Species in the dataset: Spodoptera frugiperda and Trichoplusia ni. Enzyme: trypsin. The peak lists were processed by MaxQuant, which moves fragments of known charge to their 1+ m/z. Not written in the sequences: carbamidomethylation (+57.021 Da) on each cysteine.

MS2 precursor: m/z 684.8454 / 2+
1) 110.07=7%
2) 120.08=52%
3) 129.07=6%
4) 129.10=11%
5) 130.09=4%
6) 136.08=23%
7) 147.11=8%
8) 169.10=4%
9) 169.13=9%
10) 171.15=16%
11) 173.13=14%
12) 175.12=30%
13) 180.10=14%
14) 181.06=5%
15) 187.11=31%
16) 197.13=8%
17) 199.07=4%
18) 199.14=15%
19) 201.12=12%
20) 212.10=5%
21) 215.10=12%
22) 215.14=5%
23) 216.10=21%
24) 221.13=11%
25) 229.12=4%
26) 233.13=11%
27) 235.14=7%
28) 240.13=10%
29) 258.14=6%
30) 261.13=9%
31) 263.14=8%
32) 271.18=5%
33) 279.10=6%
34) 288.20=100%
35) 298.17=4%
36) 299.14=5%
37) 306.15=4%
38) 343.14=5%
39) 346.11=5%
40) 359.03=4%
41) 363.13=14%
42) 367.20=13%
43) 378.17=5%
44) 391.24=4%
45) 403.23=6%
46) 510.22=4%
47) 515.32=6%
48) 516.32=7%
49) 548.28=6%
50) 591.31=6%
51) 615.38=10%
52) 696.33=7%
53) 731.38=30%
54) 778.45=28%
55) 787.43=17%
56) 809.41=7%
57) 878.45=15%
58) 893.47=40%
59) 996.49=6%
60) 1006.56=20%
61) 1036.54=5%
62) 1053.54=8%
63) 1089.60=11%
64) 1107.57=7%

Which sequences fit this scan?
TNM[Oxidation]IDYVIDIR
Estimated confidence: 0.99

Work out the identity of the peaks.
288.20 y2, 893.47 y7, 175.12 y1, 778.45 y6, 136.08 imm Y, 216.10 b2, 1006.56 y8, 363.13 b3, 1089.60 y9-CH4SO, 615.38 y5, 516.32 y4, 403.23 y3, 299.14 b3-CH4SO, 271.18 y2-NH3, 346.11 b3-NH3, 378.17 int DYV, 199.07 b2-NH3

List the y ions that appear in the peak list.
y1, y2, y3, y4, y5, y6, y7 and y8.

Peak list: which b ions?
b2 and b3.

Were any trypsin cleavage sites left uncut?
Count: 0.

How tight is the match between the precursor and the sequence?
Computed m/z 684.8450, giving +0.5 ppm error.